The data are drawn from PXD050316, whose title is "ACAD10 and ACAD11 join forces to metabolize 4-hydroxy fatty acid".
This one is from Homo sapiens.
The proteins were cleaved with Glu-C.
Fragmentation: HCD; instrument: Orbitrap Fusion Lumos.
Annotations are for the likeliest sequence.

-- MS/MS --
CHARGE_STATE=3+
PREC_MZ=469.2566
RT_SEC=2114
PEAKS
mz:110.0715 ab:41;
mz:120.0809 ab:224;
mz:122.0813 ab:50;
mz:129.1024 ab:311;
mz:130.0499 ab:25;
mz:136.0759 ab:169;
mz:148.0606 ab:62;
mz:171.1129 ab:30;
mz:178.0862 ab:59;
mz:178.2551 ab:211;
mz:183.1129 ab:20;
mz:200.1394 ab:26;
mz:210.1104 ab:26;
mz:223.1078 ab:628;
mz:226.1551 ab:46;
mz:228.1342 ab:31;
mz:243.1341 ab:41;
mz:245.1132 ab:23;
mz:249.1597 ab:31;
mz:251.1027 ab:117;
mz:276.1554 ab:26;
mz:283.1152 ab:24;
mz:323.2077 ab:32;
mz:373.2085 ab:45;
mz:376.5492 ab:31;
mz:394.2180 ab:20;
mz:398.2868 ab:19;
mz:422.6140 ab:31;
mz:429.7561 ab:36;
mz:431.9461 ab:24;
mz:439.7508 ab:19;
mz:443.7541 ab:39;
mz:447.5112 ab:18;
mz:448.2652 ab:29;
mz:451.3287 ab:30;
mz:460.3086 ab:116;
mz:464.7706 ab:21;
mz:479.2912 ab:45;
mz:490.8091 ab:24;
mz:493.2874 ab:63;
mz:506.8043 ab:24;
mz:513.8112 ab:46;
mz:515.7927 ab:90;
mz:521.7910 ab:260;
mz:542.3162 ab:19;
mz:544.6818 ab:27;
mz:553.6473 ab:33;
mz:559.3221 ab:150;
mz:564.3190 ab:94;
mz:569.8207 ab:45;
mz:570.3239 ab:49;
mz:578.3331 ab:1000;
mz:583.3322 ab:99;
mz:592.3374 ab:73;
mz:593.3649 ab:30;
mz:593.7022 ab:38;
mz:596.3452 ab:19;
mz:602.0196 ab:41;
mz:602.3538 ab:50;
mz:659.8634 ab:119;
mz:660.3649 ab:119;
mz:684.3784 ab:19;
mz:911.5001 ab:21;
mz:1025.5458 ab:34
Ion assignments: 148.0606 [y1 +E] | 464.7706 [y7²⁺] | 521.7910 [y8²⁺ +N] | 578.3331 [y9²⁺ +I] | 659.8634 [y10²⁺ +Y] | 251.1027 [b2 +SY] | 130.0499 [y1-H2O] | 243.1341 [y2-H2O] | 684.3784 [y5-NH3] | 911.5001 [y7-NH3] | 1025.5458 [y8-NH3] | 569.8207 [y9-NH3²⁺] | 223.1078 [a2] | 200.1394 [int IN-CO] | 228.1342 [int IN] | 136.0759 [imm(Y)] | 570.3239 [y9-NH3²⁺ 13C] | 660.3649 [y10²⁺ 13C]
Proposed sequence: SYINNLRRQLE
Certainty: 99%
PTMs: none
Elemental formula: C60H100N20O19
Matched intensity: 52%
Cleavages seen: 5 of 10
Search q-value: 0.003
Protein's organism: Homo sapiens
Observed mass: 1404.748 Da
Residues the ladder does not order: N5-L10